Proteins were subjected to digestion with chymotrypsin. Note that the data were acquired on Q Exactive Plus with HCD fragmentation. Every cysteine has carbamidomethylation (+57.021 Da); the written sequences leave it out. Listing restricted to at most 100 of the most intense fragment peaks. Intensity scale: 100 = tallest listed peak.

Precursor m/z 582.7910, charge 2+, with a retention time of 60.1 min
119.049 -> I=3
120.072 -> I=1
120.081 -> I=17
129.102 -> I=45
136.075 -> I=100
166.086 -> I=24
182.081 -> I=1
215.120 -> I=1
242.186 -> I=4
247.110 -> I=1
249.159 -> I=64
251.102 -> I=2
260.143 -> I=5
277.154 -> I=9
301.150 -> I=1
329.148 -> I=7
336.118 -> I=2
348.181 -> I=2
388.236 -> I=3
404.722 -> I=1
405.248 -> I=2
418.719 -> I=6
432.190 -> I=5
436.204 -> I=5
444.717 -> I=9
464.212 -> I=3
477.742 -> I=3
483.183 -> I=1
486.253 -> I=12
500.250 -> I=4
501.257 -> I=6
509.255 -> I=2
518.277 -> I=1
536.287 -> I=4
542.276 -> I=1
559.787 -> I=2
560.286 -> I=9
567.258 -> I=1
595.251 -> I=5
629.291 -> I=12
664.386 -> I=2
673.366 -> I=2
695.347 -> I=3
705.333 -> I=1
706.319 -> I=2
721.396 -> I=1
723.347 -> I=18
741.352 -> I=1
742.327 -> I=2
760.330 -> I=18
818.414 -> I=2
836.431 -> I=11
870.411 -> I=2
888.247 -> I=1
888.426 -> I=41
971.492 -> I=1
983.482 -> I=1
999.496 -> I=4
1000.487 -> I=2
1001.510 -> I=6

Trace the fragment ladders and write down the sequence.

The precursor ion at m/z 582.7910 carries charge 2+, so its neutral mass is 1163.567 Da.

y ions: C-terminus first, starting mass water plus a proton (19.018):
y1 166.086: +147.068 = F
y2 329.148: +163.062 = Y
y 629.291: +300.143 = an unresolved gap
y 760.330: +131.039 = M
y 888.426: +128.096 = K
y 1001.510: +113.084 = L/I
Delta mass, final y ion to intact peptide (MH+): 163.06 = Y

b series from the N-terminal end, starting value H+ (1.007):
b2 277.154: +276.147 = possibly L/I + Y (order not shown)
b3 405.248: +128.094 = K
b4 536.287: +131.039 = M
b5 664.386: +128.099 = K
b7 836.431: +172.045 = possibly D + G (order not shown)
b8 999.496: +163.065 = Y
Step from the last b ion to MH+ less water: 147.07 = F

That gives YLKMK[172.045]YF; these steps do not settle the rest. Each L may be isoleucine.

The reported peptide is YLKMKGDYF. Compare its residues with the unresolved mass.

172.045 Da is GD, whose residues add up to 172.048.
Its calculated mass is 1163.569 Da, and the precursor gives 1163.567.

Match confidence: 0.99
Ion assignments:
* 120.081 = immonium F
* 136.075 = immonium Y
* 166.086 = y_1
* 242.186 = internal-LK
* 249.159 = a_2
* 260.143 = internal-KM
* 277.154 = b_2
* 301.150 = internal-KGD
* 329.148 = y_2
* 336.118 = internal-GDY
* 388.236 = internal-KMK
* 405.248 = b_3
* 418.719 = b_7++
* 432.190 = internal-MKGD
* 436.204 = y_7-NH3++
* 444.717 = y_7++
* 464.212 = internal-KGDY
* 483.183 = y_4-H2O
* 500.250 = b_8++
* 501.257 = y_8++
* 518.277 = b_4-H2O
* 536.287 = b_4
* 629.291 = y_5
* 664.386 = b_5
* 742.327 = y_6-H2O
* 760.330 = y_6
* 818.414 = b_7-H2O
* 836.431 = b_7
* 870.411 = y_7-H2O
* 888.426 = y_7
* 999.496 = b_8
* 1001.510 = y_8